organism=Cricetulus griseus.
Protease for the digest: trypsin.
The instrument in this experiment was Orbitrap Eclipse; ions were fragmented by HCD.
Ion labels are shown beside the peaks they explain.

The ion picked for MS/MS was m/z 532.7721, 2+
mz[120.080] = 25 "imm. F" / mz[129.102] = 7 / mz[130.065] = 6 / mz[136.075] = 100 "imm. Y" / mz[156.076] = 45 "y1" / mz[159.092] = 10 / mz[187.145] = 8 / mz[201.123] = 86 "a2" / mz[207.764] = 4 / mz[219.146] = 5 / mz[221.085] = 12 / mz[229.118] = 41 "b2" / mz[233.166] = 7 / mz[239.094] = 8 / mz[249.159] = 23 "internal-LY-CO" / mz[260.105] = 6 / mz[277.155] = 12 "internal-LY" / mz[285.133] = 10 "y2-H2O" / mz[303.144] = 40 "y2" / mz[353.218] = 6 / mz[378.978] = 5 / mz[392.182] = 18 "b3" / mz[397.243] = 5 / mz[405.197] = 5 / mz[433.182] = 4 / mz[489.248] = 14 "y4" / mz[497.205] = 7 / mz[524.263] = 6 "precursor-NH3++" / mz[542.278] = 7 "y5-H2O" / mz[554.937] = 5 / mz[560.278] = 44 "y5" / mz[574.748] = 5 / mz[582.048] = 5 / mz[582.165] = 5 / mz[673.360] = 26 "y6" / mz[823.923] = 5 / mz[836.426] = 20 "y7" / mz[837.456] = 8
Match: DLYLASVFH
Assignment confidence: 0.99
Calculated mass: 1063.5338 Da
Peptide ends: one end was not made by the enzyme
Order not shown by the fragments: D1-L2, S6-V7